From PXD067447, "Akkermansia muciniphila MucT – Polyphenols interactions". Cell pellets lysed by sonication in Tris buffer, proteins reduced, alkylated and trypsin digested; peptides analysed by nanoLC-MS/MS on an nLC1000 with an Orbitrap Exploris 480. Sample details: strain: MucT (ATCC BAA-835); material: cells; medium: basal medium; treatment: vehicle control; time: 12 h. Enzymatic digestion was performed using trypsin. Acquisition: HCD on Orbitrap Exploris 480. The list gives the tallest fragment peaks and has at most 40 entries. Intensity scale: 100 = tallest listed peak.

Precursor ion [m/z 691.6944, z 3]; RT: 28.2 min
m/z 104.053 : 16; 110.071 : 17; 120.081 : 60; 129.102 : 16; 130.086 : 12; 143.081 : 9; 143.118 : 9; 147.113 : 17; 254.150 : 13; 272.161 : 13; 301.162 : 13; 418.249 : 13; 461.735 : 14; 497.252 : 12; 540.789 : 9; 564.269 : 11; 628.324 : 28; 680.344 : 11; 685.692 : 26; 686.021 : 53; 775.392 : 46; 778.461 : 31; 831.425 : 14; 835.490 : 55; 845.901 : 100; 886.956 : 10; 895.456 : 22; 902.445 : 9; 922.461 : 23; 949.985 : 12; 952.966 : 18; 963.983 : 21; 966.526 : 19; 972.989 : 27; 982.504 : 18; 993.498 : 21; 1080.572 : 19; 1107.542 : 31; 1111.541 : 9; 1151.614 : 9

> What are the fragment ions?
147.113 [y1] | 835.490 [y7] | 418.249 [y7 2+] | 966.526 [y8] | 1080.572 [y9] | 540.789 [y9 2+] | 1151.614 [y10] | 886.956 [y15 2+] | 301.162 [b3] | 628.324 [b6] | 775.392 [b7] | 922.461 [b8] | 461.735 [b8 2+] | 993.498 [b9] | 497.252 [b9 2+] | 1107.542 [b10] | 831.425 [b15 2+] | 895.456 [b16 2+] | 963.983 [b17 2+] | 129.102 [y1-H2O] | 130.086 [y1-NH3] | 685.692 [parent-H2O 3+] | 686.021 [parent-NH3 3+] | 104.053 [Imm-M] | 110.071 [Imm-H] | 120.081 [Imm-F]

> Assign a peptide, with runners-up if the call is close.
GSRPMVFFANMGPLRQHK [secure, 99%]